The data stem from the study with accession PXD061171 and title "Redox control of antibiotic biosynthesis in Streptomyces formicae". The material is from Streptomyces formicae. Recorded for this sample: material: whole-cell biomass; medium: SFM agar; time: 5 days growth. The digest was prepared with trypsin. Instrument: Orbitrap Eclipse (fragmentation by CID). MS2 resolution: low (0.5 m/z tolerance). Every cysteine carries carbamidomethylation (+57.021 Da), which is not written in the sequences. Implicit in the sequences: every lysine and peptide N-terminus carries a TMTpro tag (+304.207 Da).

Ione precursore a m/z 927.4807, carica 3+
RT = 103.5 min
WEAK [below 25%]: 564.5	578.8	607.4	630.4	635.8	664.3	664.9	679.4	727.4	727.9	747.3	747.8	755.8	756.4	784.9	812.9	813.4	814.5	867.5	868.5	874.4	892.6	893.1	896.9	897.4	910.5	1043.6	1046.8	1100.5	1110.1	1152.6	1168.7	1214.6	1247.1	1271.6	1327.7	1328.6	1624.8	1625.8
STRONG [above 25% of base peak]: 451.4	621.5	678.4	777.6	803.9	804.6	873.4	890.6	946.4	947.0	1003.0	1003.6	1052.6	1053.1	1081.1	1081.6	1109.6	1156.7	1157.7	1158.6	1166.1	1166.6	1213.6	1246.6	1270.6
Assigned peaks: y6 = 630.4, y8 +GW = 873.4, y11 +PSV = 1156.7, y11++ = 578.8, y14++ +PSL = 727.4, y15++ +G = 755.8, y16++ +G = 784.9, b7 = 1100.5, b8 +I = 1213.6, b9 +G = 1270.6, b10 +G = 1327.7, b13 +PSL = 1624.8, b13++ = 812.9, b22++ = 1246.6, b13-H2O++ = 803.9, y12++ or b9++ = 635.8, y8 13C = 874.4, y11 13C = 1157.7, b8 13C = 1214.6, b9 13C = 1271.6, b10 13C = 1328.6
Rank 1: YDGLSEMIGGPSLPSVGWALGVDR
Confidence: fairly high, 90%
Close rivals: none
PTMs: only the fixed ones
Theoretical neutral mass: 2779.4176 Da
Precursor mass error: +1.0 ppm
Share of listed intensity explained: 29%
Bonds covered: 8 of 23
Stretches of unproven order: Y1-M7, P11-L13, P14-V16, G17-W18, A19-V22, D23-R24